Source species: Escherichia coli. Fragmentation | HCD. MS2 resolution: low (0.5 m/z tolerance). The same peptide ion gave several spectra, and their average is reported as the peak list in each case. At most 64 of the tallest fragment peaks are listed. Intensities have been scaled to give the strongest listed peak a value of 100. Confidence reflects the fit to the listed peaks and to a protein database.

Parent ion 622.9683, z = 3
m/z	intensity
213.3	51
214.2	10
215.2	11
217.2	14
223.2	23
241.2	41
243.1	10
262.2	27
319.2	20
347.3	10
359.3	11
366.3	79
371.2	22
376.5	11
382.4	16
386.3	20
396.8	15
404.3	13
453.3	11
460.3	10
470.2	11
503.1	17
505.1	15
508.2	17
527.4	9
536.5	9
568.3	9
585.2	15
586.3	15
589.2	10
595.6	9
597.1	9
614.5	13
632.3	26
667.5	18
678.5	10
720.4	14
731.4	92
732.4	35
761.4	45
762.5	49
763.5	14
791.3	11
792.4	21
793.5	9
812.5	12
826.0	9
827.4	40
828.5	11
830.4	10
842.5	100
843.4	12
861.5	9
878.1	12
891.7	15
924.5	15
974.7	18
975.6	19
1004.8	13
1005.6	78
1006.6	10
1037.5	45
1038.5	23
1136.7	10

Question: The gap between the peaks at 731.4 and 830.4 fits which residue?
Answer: The gap amounts to 99.0; the matching residue is valine (V) at residue mass 99.1.

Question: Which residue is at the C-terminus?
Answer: Lysine (K).

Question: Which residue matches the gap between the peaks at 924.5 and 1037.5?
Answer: The distance between the peaks is 113.0, which fits the residue mass of leucine or isoleucine (L/I), 113.1.

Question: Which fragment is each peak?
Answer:
* 262.2 = y2
* 505.1 = y4
* 731.4 = y6
* 366.3 = y6(2+)
* 830.4 = y7
* 243.1 = b2
* 371.2 = b3
* 470.2 = b4
* 527.4 = b5
* 827.4 = b8
* 924.5 = b9
* 1037.5 = b10
* 1136.7 = b11
* 732.4 = y6 isotope
* 828.5 = b8 isotope
* 1038.5 = b10 isotope

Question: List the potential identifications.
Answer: {"Q[-17.0265]MQVGGKDPLVPEENDK": 0.99}

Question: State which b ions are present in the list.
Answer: b2, b3, b4, b5, b8, b9, b10 and b11.

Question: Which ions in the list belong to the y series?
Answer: y2, y4, y6 and y7.

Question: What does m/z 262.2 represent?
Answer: m/z 262.2: y2, the last 2 residues (DK), charge 1+.

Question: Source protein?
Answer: DNA-directed RNA polymerase subunit omega (rpoZ, P0A800), residues 29 to 45.